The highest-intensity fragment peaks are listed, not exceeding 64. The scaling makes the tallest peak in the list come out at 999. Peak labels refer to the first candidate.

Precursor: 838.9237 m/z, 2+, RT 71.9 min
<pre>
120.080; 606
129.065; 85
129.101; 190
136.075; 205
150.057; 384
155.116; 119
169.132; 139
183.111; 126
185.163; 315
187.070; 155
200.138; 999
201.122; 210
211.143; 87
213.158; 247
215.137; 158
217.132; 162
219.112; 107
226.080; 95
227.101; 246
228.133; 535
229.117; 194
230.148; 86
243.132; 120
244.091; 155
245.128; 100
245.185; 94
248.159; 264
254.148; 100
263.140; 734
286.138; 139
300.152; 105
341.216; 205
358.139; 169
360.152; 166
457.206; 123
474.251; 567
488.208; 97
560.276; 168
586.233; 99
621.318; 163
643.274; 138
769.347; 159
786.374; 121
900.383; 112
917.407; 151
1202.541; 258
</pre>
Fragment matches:
- y2, 263.14
- immonium F, 120.08
- y1, 150.06
- b11, 1202.54
- internal-PEM, 358.14
- b5, 560.28
- b7-NH3, 769.35
- b8, 917.41
- internal-VEG, 286.14
- internal-PEMVEG, 643.27
- internal-PEMV, 457.21
- b7, 786.37
- b8-NH3, 900.38
- b2, 219.11
- internal-EGL, 300.15
- y2-H2O, 245.13
Peptide candidates:
1. FALNNPEMVEGLVLM	firm, 99%
Mods: none
Formula: C75H121N17O22S2
Backbone bonds with an ion: 7 of 14
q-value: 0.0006
Protein match: Protein NDRG1 (Ndrg1, Q62433)
Protein positions: 149-163
Taxon: Mus musculus
Cleavage: one end was not made by the enzyme
Residues the ladder does not order: F1-A2, L3-N5, P6-E7, V9-G11, L12-V13

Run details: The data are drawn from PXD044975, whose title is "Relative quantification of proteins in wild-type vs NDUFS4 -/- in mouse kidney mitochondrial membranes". The specimen is from Mus musculus. Conditions of this sample: material: kidney mitochondrial membranes; genotype: Ndufs4 knockout (-/-); health: Leigh syndrome model; time: age 4-5 weeks. Protein cleavage by trypsin. Spectra were recorded on Q Exactive HF using HCD fragmentation.